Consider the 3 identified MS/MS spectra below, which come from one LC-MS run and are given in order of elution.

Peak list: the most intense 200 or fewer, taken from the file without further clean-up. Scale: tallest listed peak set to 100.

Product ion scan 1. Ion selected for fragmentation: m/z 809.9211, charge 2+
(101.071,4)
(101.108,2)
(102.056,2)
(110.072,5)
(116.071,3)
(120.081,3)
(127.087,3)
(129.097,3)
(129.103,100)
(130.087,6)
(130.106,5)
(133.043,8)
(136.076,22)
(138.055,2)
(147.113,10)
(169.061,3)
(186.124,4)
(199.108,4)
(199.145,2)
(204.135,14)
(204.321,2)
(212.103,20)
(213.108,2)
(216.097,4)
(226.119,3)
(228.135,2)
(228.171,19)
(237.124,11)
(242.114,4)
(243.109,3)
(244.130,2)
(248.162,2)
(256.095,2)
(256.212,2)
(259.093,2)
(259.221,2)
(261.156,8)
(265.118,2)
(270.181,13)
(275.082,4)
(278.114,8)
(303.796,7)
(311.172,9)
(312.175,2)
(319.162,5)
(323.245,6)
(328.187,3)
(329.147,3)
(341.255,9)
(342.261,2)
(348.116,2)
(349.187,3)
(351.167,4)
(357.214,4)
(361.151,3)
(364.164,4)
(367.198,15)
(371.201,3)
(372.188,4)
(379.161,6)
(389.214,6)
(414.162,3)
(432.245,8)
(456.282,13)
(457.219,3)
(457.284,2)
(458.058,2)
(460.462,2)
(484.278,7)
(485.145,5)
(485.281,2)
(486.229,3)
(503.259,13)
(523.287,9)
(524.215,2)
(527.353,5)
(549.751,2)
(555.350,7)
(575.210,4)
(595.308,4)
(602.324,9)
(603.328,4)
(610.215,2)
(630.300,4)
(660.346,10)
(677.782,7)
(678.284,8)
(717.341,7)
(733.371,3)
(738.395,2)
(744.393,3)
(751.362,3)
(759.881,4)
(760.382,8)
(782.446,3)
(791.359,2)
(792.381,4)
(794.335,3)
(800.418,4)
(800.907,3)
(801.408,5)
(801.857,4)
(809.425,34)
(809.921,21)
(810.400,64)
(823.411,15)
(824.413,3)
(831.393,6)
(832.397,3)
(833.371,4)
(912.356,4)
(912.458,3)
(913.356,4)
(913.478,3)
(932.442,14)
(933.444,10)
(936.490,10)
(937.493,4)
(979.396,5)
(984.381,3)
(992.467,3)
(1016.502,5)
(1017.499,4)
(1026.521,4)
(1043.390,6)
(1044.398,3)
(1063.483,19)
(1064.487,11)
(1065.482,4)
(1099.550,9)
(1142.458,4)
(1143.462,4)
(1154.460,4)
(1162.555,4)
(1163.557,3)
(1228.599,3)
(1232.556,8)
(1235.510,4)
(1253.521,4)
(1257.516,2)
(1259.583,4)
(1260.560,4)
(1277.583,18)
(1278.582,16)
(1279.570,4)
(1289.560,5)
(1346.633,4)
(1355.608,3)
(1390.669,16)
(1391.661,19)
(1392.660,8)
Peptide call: VKLDVMTNDVNQNK picked at isotope +1
Confidence in the match: 0.99
Competing matches: -
PTMs: none; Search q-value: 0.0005; Precursor neutral mass: 1617.828 Da (M+1 peak)
What each peak is: {"129.103": "y1-H2O", "228.171": "b2", "1063.483": "y9", "1391.661": "y12 13C", "1277.583": "y11", "1390.669": "y12", "1278.582": "y11 13C", "932.442": "y8", "456.282": "b4", "503.259": "y4", "1064.487": "y9 13C", "147.113": "y1", "933.444": "y8 13C", "341.255": "b3", "602.324": "y5", "261.156": "y2", "1392.660": "y12 13C2", "760.382": "y13++ 13C", "555.350": "b5", "389.214": "y3", "130.087": "y1-NH3", "323.245": "b3-H2O", "831.393": "y7", "801.408": "p-NH3++ 13C", "1016.502": "b9", "527.353": "a5", "130.106": "y1-H2O 13C", "1162.555": "y10", "372.188": "y3-NH3", "357.214": "int. KLD", "1259.583": "y11-H2O", "800.418": "p-H2O++", "1260.560": "y11-NH3", "603.328": "y5 13C", "101.071": "imm Q", "759.881": "y13++", "1065.482": "y9 13C2", "1017.499": "b9 13C", "800.907": "p-NH3++", "1163.557": "y10 13C", "328.187": "int. LDV", "751.362": "y13-NH3++", "486.229": "y4-NH3", "329.147": "int. NDV", "832.397": "y7 13C", "342.261": "b3 13C", "244.130": "y2-NH3", "457.284": "b4 13C", "101.108": "imm K"}

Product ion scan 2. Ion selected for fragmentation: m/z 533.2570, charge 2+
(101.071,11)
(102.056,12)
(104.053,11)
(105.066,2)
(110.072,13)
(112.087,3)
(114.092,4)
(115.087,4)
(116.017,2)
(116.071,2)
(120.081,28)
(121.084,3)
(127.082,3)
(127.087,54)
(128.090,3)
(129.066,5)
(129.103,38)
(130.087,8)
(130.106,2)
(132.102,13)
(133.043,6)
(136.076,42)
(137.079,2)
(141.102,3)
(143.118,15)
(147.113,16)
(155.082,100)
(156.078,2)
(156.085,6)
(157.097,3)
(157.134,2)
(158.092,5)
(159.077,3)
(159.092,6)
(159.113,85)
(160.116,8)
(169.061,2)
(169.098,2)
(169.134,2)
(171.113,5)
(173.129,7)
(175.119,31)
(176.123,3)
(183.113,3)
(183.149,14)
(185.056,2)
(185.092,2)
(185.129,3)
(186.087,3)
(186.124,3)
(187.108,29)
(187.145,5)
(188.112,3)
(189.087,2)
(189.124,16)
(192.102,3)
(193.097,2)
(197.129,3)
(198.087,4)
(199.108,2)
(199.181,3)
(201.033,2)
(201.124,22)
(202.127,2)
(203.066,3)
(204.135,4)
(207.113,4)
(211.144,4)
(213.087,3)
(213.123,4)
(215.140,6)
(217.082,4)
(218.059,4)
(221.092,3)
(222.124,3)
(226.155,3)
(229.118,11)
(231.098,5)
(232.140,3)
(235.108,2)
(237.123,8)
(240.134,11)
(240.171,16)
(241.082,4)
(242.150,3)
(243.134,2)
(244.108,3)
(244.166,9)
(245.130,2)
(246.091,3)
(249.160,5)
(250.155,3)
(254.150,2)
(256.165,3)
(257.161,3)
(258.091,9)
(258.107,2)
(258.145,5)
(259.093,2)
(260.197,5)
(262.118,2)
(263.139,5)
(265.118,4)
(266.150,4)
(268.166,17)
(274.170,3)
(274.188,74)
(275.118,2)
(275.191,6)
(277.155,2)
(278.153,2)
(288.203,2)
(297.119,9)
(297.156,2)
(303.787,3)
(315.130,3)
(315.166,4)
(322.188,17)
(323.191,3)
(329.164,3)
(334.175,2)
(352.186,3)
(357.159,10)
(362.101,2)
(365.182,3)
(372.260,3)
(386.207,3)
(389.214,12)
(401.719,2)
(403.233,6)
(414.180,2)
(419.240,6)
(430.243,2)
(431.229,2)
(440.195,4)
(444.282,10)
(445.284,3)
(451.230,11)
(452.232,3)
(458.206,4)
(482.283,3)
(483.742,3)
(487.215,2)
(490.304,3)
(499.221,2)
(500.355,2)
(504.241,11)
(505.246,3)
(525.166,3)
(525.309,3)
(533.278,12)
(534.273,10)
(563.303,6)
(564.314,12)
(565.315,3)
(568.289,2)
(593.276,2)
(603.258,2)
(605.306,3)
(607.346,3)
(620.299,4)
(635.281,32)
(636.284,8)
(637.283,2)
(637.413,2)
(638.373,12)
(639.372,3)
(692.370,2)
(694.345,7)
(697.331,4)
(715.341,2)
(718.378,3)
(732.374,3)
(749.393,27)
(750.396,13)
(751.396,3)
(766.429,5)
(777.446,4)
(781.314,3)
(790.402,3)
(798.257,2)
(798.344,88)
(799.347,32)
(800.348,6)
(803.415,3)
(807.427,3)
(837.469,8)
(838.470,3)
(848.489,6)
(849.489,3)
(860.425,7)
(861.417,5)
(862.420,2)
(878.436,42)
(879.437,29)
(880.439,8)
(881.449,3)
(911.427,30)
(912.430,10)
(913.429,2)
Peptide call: GPIYMDDVR
Confidence in the match: 0.99
Competing matches: -
PTMs: none; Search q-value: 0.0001; Precursor neutral mass: 1064.499 Da
What each peak is: {"155.082": "b2", "798.344": "y6", "274.188": "y2", "127.087": "a2", "136.076": "imm Y", "635.281": "y5", "799.347": "y6 13C", "175.119": "y1", "911.427": "y7", "268.166": "b3", "240.171": "a3", "183.149": "int. PI-CO", "389.214": "y3", "104.053": "imm M", "504.241": "y4", "912.430": "y7 13C", "636.284": "y5 13C", "275.191": "y2 13C", "156.085": "b2 13C", "800.348": "y6 13C2", "403.233": "a4", "158.092": "y1-NH3", "249.160": "int. IY-CO", "211.144": "int. PI", "244.108": "y4-NH3++", "505.246": "int. PIYM", "257.161": "y2-NH3", "525.166": "int. YMDD", "112.087": "imm R-NH3", "250.155": "b3-H2O", "781.314": "y6-NH3", "128.090": "a2 13C", "176.123": "y1 13C", "913.429": "y7 13C2", "362.101": "int. MDD", "277.155": "int. IY", "137.079": "imm Y 13C", "431.229": "b4", "637.283": "y5 13C2", "487.215": "y4-NH3"}

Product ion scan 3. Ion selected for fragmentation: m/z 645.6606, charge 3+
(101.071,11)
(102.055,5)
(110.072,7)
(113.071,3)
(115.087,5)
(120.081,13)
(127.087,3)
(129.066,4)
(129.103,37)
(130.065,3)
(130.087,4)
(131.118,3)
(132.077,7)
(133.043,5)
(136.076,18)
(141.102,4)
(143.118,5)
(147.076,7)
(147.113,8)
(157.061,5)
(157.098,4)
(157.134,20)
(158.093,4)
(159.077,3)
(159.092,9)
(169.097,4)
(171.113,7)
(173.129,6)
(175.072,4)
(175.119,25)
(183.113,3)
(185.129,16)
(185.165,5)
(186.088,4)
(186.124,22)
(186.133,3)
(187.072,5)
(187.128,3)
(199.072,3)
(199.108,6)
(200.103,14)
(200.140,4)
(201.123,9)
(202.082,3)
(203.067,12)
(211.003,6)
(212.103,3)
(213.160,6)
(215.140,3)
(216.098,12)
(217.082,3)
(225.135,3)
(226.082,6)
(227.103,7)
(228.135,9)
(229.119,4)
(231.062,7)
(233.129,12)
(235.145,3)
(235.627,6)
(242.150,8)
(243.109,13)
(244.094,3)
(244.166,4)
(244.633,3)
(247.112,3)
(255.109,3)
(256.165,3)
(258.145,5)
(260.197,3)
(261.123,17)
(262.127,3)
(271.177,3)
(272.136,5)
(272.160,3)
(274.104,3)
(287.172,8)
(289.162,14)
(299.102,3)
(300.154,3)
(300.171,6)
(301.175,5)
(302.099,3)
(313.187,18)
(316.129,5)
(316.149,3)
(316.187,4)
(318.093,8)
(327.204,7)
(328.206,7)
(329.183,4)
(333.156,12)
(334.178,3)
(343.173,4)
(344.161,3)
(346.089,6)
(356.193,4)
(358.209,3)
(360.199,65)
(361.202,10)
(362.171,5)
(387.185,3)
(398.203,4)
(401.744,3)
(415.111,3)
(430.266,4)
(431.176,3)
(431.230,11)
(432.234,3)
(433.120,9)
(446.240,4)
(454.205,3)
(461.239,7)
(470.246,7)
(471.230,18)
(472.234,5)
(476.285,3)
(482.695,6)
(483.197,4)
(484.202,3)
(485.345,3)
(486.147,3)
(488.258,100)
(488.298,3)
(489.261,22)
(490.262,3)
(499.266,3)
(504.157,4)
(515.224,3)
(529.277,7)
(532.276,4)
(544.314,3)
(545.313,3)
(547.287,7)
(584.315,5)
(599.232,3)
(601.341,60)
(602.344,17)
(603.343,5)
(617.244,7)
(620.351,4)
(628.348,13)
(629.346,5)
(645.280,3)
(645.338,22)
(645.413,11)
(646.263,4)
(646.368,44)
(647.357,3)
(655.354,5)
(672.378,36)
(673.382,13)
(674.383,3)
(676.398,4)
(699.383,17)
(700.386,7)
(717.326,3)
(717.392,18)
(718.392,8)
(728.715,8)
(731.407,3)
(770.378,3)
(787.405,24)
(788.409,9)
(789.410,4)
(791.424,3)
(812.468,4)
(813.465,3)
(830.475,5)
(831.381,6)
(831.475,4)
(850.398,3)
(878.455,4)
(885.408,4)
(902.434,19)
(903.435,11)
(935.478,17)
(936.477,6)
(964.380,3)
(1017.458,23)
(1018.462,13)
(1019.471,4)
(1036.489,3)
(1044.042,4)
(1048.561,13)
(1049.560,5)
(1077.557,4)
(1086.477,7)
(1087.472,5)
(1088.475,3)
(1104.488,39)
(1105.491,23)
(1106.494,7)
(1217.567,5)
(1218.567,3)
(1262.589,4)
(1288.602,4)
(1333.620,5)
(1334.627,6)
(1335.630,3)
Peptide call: GKTPYVALSDDDALQANR picked at isotope +1
Confidence in the match: 0.99
Competing matches: -
PTMs: none; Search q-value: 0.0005; Precursor neutral mass: 1933.960 Da (M+1 peak)
What each peak is: {"488.258": "y4", "360.199": "y3", "601.341": "y5", "1104.488": "y10", "672.378": "y6", "175.119": "y1", "787.405": "y7", "1105.491": "y10 13C", "1017.458": "y9", "489.261": "y4 13C", "186.124": "b2", "157.134": "int. AL-CO", "902.434": "y8", "471.230": "y4-NH3", "717.392": "b7", "313.187": "int. ALQ", "136.076": "imm Y", "261.123": "int. PY", "602.344": "y5 13C", "699.383": "b7-H2O", "185.129": "int. AL", "200.103": "int. QA", "289.162": "y2", "628.348": "b6-H2O", "673.382": "y6 13C", "1018.462": "y9 13C", "203.067": "int. SD", "233.129": "int. PY-CO", "903.435": "y8 13C", "431.230": "int. PYVA", "101.071": "imm Q", "361.202": "y3 13C", "788.409": "y7 13C", "201.123": "int. LS", "433.120": "int. SDDD", "718.392": "b7 13C", "242.150": "int. LQ", "318.093": "int. SDD", "287.172": "b3", "231.062": "int. DD", "171.113": "int. VA", "1106.494": "y10 13C2", "327.204": "int. KTP", "1086.477": "y10-H2O", "529.277": "b5-H2O", "461.239": "int. TPYV", "700.386": "b7-H2O 13C", "547.287": "b5", "470.246": "y4-H2O", "199.108": "int. TP", "346.089": "int. DDD", "1334.627": "b13 13C", "173.129": "int. LS-CO", "629.346": "b6-H2O 13C", "272.136": "y2-NH3", "603.343": "y5 13C2", "1217.567": "y11", "584.315": "y5-NH3", "1087.472": "y10-H2O 13C", "362.171": "int. TPY", "1333.620": "b13", "187.072": "int. DA", "143.118": "int. VA-CO", "472.234": "y4-NH3 13C", "655.354": "y6-NH3", "830.475": "b8", "169.097": "b2-NH3", "186.088": "int. AN", "1262.589": "b12", "1288.602": "y12", "158.093": "y1-NH3", "343.173": "y3-NH3", "1019.471": "y9 13C2", "831.475": "b8 13C", "789.410": "y7 13C2", "812.468": "b8-H2O", "885.408": "y8-NH3", "175.072": "int. SD-CO", "544.314": "int. PYVAL", "813.465": "b8-H2O 13C", "1218.567": "y11 13C", "159.077": "int. DA-CO", "244.633": "y4++", "272.160": "int. ALS", "490.262": "int. KTPY", "674.383": "y6 13C2", "387.185": "int. ALSD", "183.113": "int. LS-H2O", "344.161": "int. TPY-H2O", "545.313": "int. PYVAL 13C", "302.099": "int. DDA", "300.154": "int. DAL", "187.128": "b2 13C", "431.176": "int. LSDD", "262.127": "int. PY 13C", "432.234": "int. PYVA 13C", "1088.475": "y10-H2O 13C2", "334.178": "int. YVA", "770.378": "y7-NH3", "1335.630": "b13 13C2", "316.149": "int. LSD"}

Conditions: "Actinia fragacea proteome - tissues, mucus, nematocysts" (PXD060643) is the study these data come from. Taxonomy: Actinia fragacea. The sample: extract: SDT buffer protein extract, trypsin digest. Protease used: trypsin. These are HCD spectra acquired on Q Exactive HF.